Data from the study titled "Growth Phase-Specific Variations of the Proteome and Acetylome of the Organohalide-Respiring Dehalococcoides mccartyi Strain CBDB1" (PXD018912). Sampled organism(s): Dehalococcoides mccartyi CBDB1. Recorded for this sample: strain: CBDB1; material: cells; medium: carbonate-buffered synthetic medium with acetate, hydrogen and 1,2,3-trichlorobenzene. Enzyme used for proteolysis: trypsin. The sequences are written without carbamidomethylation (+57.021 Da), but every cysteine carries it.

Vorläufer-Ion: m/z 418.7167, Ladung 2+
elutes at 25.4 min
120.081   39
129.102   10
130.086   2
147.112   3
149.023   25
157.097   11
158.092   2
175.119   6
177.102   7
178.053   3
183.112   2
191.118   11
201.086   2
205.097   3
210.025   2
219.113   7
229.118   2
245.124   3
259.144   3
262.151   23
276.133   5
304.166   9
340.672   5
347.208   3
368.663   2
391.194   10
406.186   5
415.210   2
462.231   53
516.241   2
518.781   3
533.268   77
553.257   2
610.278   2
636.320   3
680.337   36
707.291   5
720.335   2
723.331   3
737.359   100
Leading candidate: VGFAAESR
Confidence: 99%
Modified residues: none
Formula: C36H57N11O12
Theoretical neutral mass: 835.4188 Da
Mass error: +0.0 ppm
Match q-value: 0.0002
Measured neutral mass: 835.419 Da
Order taken from the database: none
Annotation: imm(F) at 120.081, a2 at 129.102, b2 at 157.097, y1-NH3 at 158.092, y1 at 175.119, internal-GF-CO at 177.102, internal-FA-CO at 191.118, internal-AE at 201.086, internal-GF at 205.097, internal-FA at 219.113, y2-NH3 at 245.124, y2 at 262.151, internal-GFA at 276.133, b3 at 304.166, y6++ at 340.672, y3 at 391.194, y4 at 462.231, y5-NH3 at 516.241, y5 at 533.268, y6 at 680.337, y7-NH3 at 720.335, y7 at 737.359